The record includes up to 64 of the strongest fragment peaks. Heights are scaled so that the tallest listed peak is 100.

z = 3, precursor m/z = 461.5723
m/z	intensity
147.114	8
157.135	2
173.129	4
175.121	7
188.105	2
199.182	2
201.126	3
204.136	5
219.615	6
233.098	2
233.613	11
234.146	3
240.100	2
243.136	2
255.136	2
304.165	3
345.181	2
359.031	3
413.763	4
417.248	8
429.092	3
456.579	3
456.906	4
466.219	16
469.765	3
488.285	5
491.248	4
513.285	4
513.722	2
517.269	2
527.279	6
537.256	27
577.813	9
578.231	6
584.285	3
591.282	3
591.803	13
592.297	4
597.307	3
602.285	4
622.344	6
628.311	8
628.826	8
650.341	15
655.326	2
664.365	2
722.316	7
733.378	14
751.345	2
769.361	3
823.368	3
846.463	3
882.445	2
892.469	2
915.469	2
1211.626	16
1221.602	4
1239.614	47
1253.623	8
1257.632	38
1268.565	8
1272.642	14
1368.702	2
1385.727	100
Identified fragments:
147.114 y1
233.613 b3++
234.146 y2
345.181 y3-NH3
466.219 b3
491.248 y4
537.256 b4
602.285 y5-H2O
622.344 a5
650.341 b5
733.378 y6
846.463 y7
892.469 b7
Candidate sequences:
  RDH[+57.0215]ALLEEQSK	toss-up, 40%
  [+57.0215]-RDHALLEEQSK	long shot, 30%
  something unlisted	long shot, 30%
Positional isomers that this scan does not fully resolve.

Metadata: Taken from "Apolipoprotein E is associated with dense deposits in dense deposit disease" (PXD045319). The sample was prepared from Homo sapiens. The sample: material: laser-microdissected glomeruli (FFPE kidney biopsy); clinical group: C3 glomerulonephritis. Proteolysis was carried out with trypsin.